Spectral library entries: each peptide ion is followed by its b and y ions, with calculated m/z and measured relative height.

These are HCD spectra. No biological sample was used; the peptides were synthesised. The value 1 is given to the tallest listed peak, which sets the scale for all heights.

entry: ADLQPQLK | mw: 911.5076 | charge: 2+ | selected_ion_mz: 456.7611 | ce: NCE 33
Mass, Abundance, label
147.113, 0.070, y(1)
187.071, 0.130, b(2)
260.197, 0.160, y(2)
300.155, 0.070, b(3)
388.255, 0.070, y(3)
485.308, 1.000, y(4)
613.367, 0.040, y(5)
726.451, 0.070, y(6)
841.478, 0.050, y(7)

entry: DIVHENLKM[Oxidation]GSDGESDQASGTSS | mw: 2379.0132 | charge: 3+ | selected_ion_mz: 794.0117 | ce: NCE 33
Mass, Abundance, label
106.050, 0.210, y(1)
193.082, 1.000, y(2)
229.118, 0.460, b(2)
294.130, 0.110, y(3)
328.187, 0.080, b(3)
351.151, 0.050, y(4)
438.183, 0.150, y(5)
465.246, 0.410, b(4)
594.288, 0.370, b(5)
620.803, 0.060, b(11)^2+
678.317, 0.260, b(12)^2+
706.827, 0.090, b(13)^2+
708.331, 0.440, b(6)
771.349, 0.460, b(14)^2+
814.865, 0.220, b(15)^2+
821.415, 0.610, b(7)
872.378, 0.710, b(16)^2+
936.407, 0.420, b(17)^2+
949.510, 0.110, b(8)
971.926, 0.190, b(18)^2+
1015.442, 0.100, b(19)^2+

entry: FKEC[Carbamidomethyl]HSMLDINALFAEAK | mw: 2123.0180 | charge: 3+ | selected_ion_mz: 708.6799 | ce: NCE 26
Mass, Abundance, label
147.113, 0.077, y(1)
218.150, 0.185, y(2)
276.171, 0.092, b(2)
347.193, 0.031, y(3)
395.171, 0.031, b(6)^2+
418.230, 0.092, y(4)
460.691, 0.169, b(7)^2+
488.777, 0.031, y(9)^2+
517.233, 0.292, b(8)^2+
565.298, 0.415, y(5)
574.747, 1.000, b(9)^2+
631.289, 0.477, b(10)^2+
678.382, 0.415, y(6)
688.310, 0.385, b(11)^2+
723.829, 0.554, b(12)^2+
749.419, 0.385, y(7)
780.371, 0.169, b(13)^2+
853.905, 0.092, b(14)^2+
860.413, 0.092, y(15)^2+
863.462, 0.769, y(8)
889.424, 0.154, b(15)^2+
920.375, 0.031, b(7)
924.935, 0.246, y(16)^2+
953.945, 0.092, b(16)^2+
976.546, 0.200, y(9)
1033.459, 0.046, b(8)
1091.573, 0.261, y(10)
1148.486, 0.169, b(9)
1204.657, 0.108, y(11)
1261.570, 0.077, b(10)